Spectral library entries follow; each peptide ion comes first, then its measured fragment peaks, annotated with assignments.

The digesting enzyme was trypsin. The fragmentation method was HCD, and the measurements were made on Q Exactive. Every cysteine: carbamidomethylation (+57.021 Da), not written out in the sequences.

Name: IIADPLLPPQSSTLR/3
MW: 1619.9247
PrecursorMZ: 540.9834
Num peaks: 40
110.072 14
120.081 22
129.102 10
136.076 10
147.113 12
159.077 35
173.129 8
175.120 7 y1
183.150 8
187.072 30
199.181 17 a2
201.123 11
211.144 13
213.087 14
227.176 9 b2
300.156 11
324.229 12 int. PLL
333.177 14
334.179 15
394.718 16 y7²⁺
443.244 56 y8²⁺
446.263 11
447.265 15
510.294 11 b5
546.334 10
563.318 10 y5
623.379 14 b6
692.395 9
693.403 15
694.405 19
770.349 10
779.431 18
780.434 59
781.436 100
788.428 32 y7
869.424 9
885.482 30 y8
893.518 12
894.523 28
984.447 9
Confidence in the match: 99%

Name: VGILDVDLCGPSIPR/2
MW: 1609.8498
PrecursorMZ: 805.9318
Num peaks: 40
101.072 8
102.056 9
110.072 21
120.081 26
129.103 12 a2
130.087 9
136.076 22
143.119 8 int. GI-CO
147.113 14
157.098 8 b2
171.114 12 int. GI
173.129 11
174.056 7
175.120 12 y1
225.160 11
229.119 8 int. LD
270.182 55 b3
272.172 61 y2
301.499 9
355.271 10 a4
383.268 8 b4
385.209 11
399.223 10 int. GILD
443.216 10 int. LDVD
452.289 7
480.283 9 b5-H2O
484.279 8
498.295 22 b5
569.342 16 y5
626.364 50 y6
651.307 7
712.391 10 b7
786.393 56 y7
797.374 7
878.438 10
899.477 38 y8
1014.507 100 y9
1113.575 49 y10
1228.601 90 y11
1341.687 45 y12
Confidence in the match: 95%

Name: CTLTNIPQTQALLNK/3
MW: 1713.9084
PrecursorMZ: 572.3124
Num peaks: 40
115.087 21
120.081 62
129.103 41 y1-H2O
130.086 21 y1-NH3
136.076 34
147.113 42 y1
159.092 46
171.150 87
183.150 21
185.165 21
199.145 100
199.179 25
207.113 44
226.119 45
261.157 25 y2
262.086 22 b2
284.197 22
312.230 32
357.251 35
482.310 45
497.790 19 y9-H2O²⁺
498.284 24 y9-NH3²⁺
502.205 20
506.794 35 y9²⁺
558.362 19 y5
590.260 30 b5
611.354 18 y11-H2O²⁺
633.247 71
674.374 28
703.346 24 b6
720.336 87
725.395 36
773.442 41
787.468 37 y7
833.419 61
843.382 24
872.509 24
911.476 46
946.504 68
1012.579 41 y9
Confidence in the match: 99%

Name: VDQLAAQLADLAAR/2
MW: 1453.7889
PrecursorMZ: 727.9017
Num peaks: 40
101.071 33 imm Q
110.072 16
120.081 30
136.076 42
147.113 15
173.129 34
175.119 23 y1
201.087 22
201.123 21
212.104 18
244.092 21
259.093 33
264.135 34
311.173 15
343.162 62 b3
357.177 16 int. DQL
377.219 17
407.236 19
430.279 19 y4
544.315 32
545.306 24 y5
560.830 38
595.341 23
616.342 34 y6
708.351 44
756.464 23
813.464 89
821.432 21
857.486 48 y8
913.526 19
926.546 26
928.523 89 y9
984.498 50
999.559 100 y10
1023.601 25
1038.603 21
1039.599 23
1083.564 25
1112.642 26 y11
1120.647 15
Confidence in the match: 99%

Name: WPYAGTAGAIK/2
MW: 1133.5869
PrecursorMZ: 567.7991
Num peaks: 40
101.071 13
110.072 100
120.081 18
129.102 14 y1-H2O
130.066 10
130.087 11 y1-NH3
136.076 30 imm Y
143.118 11
147.113 17 y1
157.134 31
159.092 32 imm W
170.060 37
171.113 14
175.119 11
185.129 10
233.129 10
235.118 11
237.136 10
239.116 10
240.098 9
261.124 8
300.119 9
345.154 8
402.181 13
474.762 15 y10²⁺
515.295 11
540.280 21
552.238 8
617.363 18 y7
688.400 35 y8
743.863 8
744.366 8
785.410 8
793.413 13
851.463 23 y9
892.474 9
898.495 8
930.485 9
948.515 32 y10
963.512 11
Confidence in the match: 99%

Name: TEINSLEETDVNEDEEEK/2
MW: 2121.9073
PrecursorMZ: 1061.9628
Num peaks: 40
202.083 9 int. NS
203.104 25 a2
228.134 15 int. IN
231.098 100 b2
297.156 8 int. INS-H2O
301.503 5
315.167 15 int. INS
344.181 26 b3
387.191 5 y3-H2O
413.207 8
444.214 7
458.226 15 b4
504.315 6
509.239 8
510.232 6
527.246 19 b5-H2O
534.243 22 y4
545.258 23 b5
640.335 6 b6-H2O
649.267 23 y5
769.374 5 b7-H2O
770.364 5 b7-NH3
778.310 16 y6
892.358 43 y7
991.425 17 y8
1106.452 36 y9
1107.438 19
1195.589 16
1207.496 52 y10
1318.536 11 y11-H2O
1319.513 8 y11-NH3
1336.545 60 y11
1447.551 18
1448.576 8 y12-NH3
1465.588 76 y12
1467.572 21
1578.699 30
1579.660 21
1665.692 28 y14
1779.714 15
Confidence in the match: 99%